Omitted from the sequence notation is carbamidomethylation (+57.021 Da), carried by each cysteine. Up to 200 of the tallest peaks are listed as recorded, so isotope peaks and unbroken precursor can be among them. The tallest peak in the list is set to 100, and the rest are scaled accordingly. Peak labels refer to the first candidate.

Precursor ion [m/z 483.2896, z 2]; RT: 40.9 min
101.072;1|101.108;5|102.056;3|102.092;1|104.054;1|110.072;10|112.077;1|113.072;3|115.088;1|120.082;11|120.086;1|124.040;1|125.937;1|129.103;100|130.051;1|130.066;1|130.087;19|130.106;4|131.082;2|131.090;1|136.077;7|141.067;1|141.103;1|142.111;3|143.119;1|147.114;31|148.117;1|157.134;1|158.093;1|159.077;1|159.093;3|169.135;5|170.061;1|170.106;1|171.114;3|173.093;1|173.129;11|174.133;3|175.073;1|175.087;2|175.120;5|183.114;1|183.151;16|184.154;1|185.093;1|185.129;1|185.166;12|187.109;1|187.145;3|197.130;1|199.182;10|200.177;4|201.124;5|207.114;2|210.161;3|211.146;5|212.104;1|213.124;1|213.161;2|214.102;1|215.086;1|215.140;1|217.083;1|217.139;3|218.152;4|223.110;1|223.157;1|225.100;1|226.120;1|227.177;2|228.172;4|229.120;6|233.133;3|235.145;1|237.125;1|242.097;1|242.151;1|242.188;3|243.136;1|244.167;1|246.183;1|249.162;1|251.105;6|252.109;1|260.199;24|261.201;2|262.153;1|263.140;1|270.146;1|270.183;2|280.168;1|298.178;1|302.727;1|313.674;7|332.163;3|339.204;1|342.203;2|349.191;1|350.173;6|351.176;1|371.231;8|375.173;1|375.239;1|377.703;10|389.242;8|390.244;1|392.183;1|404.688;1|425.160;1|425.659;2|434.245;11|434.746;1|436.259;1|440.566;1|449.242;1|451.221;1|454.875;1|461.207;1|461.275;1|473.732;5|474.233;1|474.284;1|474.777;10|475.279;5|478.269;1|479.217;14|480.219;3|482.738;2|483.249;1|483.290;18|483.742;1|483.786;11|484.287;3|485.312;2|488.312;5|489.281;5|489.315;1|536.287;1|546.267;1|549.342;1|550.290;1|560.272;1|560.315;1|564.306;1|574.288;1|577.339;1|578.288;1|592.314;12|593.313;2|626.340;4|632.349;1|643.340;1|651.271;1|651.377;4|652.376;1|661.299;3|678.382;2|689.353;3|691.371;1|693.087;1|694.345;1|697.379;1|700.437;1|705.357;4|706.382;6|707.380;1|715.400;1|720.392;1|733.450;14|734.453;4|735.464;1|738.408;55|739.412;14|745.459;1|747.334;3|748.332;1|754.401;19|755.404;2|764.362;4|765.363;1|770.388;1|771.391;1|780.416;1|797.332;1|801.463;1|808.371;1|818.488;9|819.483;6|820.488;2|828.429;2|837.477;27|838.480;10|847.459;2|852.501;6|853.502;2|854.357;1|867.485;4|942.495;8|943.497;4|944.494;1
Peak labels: 129.103: y1-18 | 738.408: y6 | 147.114: y1 | 837.477: y7 | 260.199: y2 | 130.087: y1-17 | 483.290: prec(2+) | 739.412: y6 13C | 479.217: internal-SYVQ(+0.98) | 474.777: prec-17(2+) | 838.480: y7 13C | 389.242: y3 | 371.231: y3-18 | 136.077: imm. Y | 350.173: internal-VSY | 706.382: b6 | 211.146: b2-17 | 101.108: a1 | 475.279: prec-17(2+) 13C | 488.312: y4 | 228.172: b2 | 200.177: a2 | 651.377: y5 | 689.353: b6-17 | 242.188: y2-18 | 332.163: internal-VSY-18 | 210.161: b2-18 | 480.219: internal-SYVQ(+0.98) 13C | 261.201: y2 13C | 678.382: a6 | 342.203: internal-VQ(+0.98)L | 720.392: y6-18 | 148.117: y1 13C | 707.380: b6 13C | 474.284: prec-18(2+) | 577.339: b5 | 549.342: a5 | 298.178: b3-17 | 478.269: b4 | 652.376: y5 13C | 392.183: internal-YVQ(+0.98) | 449.242: internal-VSYV | 489.315: y4 13C | 560.315: b5-17 | 801.463: b7-18 | 390.244: y3 13C | 351.176: internal-VSY 13C | 280.168: b5-18(2+) | 131.090: y1-17 13C
Peptide matches:
1. KVSYVQ(+0.98)LK	very strong
Precursor mass error: +5.5 ppm; Matched intensity: 52%; Taxon: Homo sapiens; Measured neutral mass: 964.565 Da; Stretches of unproven order: none

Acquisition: Species sampled: Homo sapiens. Sample conditions: material: saliva; clinical group: healthy; fraction: 1. The enzyme used for digestion was trypsin. Ions fragmented via HCD.